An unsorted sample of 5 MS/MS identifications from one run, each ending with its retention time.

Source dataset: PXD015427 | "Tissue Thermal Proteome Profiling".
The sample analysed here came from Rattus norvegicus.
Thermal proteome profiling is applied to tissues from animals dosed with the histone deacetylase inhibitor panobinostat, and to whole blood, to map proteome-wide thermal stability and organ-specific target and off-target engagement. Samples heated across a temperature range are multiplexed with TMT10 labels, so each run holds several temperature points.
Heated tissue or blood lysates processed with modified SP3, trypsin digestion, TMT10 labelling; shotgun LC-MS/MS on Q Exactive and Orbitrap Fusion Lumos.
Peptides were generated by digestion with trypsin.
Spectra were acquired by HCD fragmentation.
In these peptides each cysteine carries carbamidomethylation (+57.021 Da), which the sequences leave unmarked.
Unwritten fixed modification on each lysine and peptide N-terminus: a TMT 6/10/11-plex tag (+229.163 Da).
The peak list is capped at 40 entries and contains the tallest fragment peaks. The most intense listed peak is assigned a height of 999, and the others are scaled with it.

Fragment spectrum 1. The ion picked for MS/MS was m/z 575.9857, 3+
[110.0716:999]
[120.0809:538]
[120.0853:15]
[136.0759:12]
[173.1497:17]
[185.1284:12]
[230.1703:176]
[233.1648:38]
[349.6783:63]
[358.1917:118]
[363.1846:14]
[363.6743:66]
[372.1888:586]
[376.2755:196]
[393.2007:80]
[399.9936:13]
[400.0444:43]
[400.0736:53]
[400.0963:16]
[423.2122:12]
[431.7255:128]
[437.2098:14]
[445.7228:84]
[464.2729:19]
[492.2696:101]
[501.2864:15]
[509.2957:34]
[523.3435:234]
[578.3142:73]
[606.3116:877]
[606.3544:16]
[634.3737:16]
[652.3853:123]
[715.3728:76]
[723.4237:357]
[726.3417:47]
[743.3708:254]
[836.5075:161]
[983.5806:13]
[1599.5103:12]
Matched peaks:
- y1 +K, 376.2755
- y2 +F, 523.3435
- y3 +E, 652.3853
- y4 +A, 723.4237
- y5 +I, 836.5075
- y6 +F, 983.5806
- b1 +M(+31.99), 393.2007
- b2 +V, 492.2696
- b3 +N, 606.3116
- b4 +H, 743.3708
- b4++, 372.1888
- b5++ +F, 445.7228
- y3-H2O, 634.3737
- b4-NH3, 726.3417
- b4-H2O++, 363.1846
- b4-NH3++, 363.6743
- b5-NH3++, 437.2098
- a2, 464.2729
- a3, 578.3142
- a4, 715.3728
- int(IA), 185.1284
- immonium H, 110.0716
- immonium F, 120.0809
- cleaved tag, 230.1703
Ranking: {"M(+31.99)VNHFIAEFK": "90%"}
tR = 48.7 min

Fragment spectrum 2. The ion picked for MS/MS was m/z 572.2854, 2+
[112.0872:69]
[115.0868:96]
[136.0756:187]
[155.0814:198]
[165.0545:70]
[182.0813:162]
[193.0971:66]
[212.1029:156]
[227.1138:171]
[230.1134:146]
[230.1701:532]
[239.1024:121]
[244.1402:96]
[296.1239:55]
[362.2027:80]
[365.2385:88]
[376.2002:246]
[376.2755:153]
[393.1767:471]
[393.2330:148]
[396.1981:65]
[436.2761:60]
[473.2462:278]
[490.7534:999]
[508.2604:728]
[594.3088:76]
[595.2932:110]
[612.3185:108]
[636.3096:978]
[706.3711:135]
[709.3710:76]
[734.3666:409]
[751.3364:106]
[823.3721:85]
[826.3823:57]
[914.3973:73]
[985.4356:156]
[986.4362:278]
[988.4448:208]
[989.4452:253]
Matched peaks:
- y1 +Y, 182.0813
- y2 +G, 239.1024
- y3 +G, 296.1239
- y4 +P, 393.1767
- y6 +SR, 636.3096
- y7 +D, 751.3364
- b1 +Y, 393.2330
- b2 +D, 508.2604
- b3 +S, 595.2932
- b4++ +R, 376.2002
- b4-NH3, 734.3666
- a1, 365.2385
- int(PG), 155.0814
- int(PGG), 212.1029
- int(SR), 244.1402
- immonium R-NH3, 112.0872
- immonium Y, 136.0756
- cleaved tag, 230.1701
Ranking: {"YDSRPGGY": "99%"}
tR = 23.9 min

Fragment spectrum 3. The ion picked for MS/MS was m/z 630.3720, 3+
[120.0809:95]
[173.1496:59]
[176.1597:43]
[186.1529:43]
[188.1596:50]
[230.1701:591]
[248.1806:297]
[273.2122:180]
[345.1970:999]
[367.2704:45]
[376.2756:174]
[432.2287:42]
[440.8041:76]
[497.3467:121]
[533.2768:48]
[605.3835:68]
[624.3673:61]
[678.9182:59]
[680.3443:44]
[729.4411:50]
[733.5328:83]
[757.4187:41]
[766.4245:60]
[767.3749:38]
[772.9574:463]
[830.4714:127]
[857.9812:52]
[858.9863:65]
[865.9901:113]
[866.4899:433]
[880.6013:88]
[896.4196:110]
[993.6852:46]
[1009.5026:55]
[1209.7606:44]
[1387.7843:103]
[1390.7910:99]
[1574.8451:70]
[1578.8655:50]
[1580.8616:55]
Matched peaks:
- y1 +K, 376.2756
- y2 +K, 733.5328
- y2++, 367.2704
- y3 +F, 880.6013
- y3++, 440.8041
- y4 +L, 993.6852
- y4++, 497.3467
- y6 +SE, 1209.7606
- y6++, 605.3835
- y7++ +F, 678.9182
- y8++ +T, 729.4411
- y9++ +S, 772.9574
- b1 +N(+0.98), 345.1970
- b2 +S, 432.2287
- b3 +T, 533.2768
- b4 +F, 680.3443
- b5 +S, 767.3749
- b6 +E, 896.4196
- b7 +L, 1009.5026
- b9++ +FK, 757.4187
- p-H2O+++, 624.3673
- immonium F, 120.0809
- cleaved tag, 230.1701
Ranking: {"N(+0.98)STFSELFKK": "99%"}
tR = 53.6 min

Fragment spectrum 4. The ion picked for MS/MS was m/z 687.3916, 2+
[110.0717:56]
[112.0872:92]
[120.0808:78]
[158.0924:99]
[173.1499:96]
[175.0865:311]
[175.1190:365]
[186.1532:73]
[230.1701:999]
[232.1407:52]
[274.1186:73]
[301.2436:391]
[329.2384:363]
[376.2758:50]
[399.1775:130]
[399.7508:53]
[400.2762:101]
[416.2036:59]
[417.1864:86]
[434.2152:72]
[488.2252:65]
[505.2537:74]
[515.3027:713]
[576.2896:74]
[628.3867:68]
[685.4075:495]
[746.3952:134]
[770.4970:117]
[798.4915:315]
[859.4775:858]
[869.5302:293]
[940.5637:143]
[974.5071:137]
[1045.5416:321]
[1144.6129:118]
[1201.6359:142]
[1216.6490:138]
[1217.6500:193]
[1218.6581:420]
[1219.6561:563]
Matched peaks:
- y1 +R, 175.1190
- y2 +G, 232.1407
- y3 +W(+15.99), 434.2152
- y4 +A, 505.2537
- y5 +A, 576.2896
- y7 +GL, 746.3952
- y8 +I, 859.4775
- y9 +D, 974.5071
- y10 +A, 1045.5416
- b1 +V, 329.2384
- b2 +A, 400.2762
- b3 +D, 515.3027
- b4 +I, 628.3867
- b5 +G, 685.4075
- b6 +L, 798.4915
- b7 +A, 869.5302
- b8 +A, 940.5637
- y1-NH3, 158.0924
- y3-H2O, 416.2036
- y3-NH3, 417.1864
- y4-NH3, 488.2252
- a1, 301.2436
- a6, 770.4970
- int(AW(+15.99)), 274.1186
- immonium R-NH3, 112.0872
- cleaved tag, 230.1701
Ranking: {"VADIGLAAW(+15.99)GR": "90%"}
tR = 45.8 min

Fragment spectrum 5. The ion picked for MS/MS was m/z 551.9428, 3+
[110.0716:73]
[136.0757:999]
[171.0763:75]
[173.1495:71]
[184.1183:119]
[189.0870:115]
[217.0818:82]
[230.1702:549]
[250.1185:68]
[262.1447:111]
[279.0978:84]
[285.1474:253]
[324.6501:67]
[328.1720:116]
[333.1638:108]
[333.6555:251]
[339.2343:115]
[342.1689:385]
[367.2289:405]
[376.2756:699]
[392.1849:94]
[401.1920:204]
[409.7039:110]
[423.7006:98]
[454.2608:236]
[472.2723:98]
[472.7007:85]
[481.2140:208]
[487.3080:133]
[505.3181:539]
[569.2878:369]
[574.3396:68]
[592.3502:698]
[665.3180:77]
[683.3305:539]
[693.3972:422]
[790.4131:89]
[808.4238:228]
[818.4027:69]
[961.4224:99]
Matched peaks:
- y1 +K, 376.2756
- y2 +E, 505.3181
- y3 +S, 592.3502
- y4 +T, 693.3972
- y5 +D, 808.4238
- b1 +H, 367.2289
- b1++, 184.1183
- b2 +S, 454.2608
- b3 +N(+0.98), 569.2878
- b3++, 285.1474
- b4 +N, 683.3305
- b4++, 342.1689
- b5++ +Y, 423.7006
- b6 +D, 961.4224
- b6++, 481.2140
- y2-H2O, 487.3080
- y3-H2O, 574.3396
- y5-H2O, 790.4131
- b4-H2O, 665.3180
- b4-H2O++, 333.1638
- b4-NH3++, 333.6555
- b6-NH3++, 472.7007
- a1, 339.2343
- int(TS-H2O), 171.0763
- int(TS), 189.0870
- int(DT), 217.0818
- int(YD), 279.0978
- immonium H, 110.0716
- immonium Y, 136.0757
- cleaved tag, 230.1702
Ranking: {"HSN(+0.98)NYDTSEK": "98%"}
tR = 17.4 min